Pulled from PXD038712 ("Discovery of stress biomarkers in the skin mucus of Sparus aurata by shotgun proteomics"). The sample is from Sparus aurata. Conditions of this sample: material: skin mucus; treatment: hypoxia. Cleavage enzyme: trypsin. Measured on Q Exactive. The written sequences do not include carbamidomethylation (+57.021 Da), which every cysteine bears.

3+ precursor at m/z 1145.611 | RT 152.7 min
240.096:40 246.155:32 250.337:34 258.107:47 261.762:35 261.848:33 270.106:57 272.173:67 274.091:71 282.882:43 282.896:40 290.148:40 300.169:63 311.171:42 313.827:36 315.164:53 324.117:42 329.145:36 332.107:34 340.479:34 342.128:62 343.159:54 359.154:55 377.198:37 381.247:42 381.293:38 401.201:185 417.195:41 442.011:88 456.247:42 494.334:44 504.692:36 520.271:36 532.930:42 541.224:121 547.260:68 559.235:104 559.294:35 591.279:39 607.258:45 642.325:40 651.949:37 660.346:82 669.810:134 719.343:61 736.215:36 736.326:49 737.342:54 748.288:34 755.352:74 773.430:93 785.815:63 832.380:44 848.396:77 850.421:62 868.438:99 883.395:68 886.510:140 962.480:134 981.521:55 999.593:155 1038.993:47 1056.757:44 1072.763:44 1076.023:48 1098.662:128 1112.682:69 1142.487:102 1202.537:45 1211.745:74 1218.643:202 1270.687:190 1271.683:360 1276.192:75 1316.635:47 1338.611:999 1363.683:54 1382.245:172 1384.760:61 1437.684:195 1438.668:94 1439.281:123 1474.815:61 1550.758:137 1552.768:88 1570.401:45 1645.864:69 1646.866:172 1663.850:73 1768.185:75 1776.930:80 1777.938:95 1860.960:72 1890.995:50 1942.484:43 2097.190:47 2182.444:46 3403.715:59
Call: ETEQALTLLPSGPHAILLLVPVCVFTEMEAR, 90%
Formula: C154H252N38O46S2
Theoretical neutral mass: 3433.7989 Da
Intensity explained: 39%
Bonds covered: 12 of 30
Source protein: Uncharacterized LOC115588455 (LOC115588455, A0A671TVD5)
Organism: Sparus aurata
Neutral mass: 3433.811 Da
Annotation:
y2	246.155
int(EQA)	329.145
b3-H2O	342.128
int(TEQ)	359.154
b5-H2O	541.224
int(PSGPHA)	547.260
b5	559.235
y11++	669.810
y12++	719.343
y6	736.326
b7-H2O	755.352
b8-H2O	868.438
y7	883.395
b9-H2O	981.521
y9	1142.487
y22++	1218.643
y11	1338.611
y25++	1382.245
y12	1437.684
y13	1550.758
y14	1663.850
y15	1776.930
y15 13C	1777.938
b20	2097.190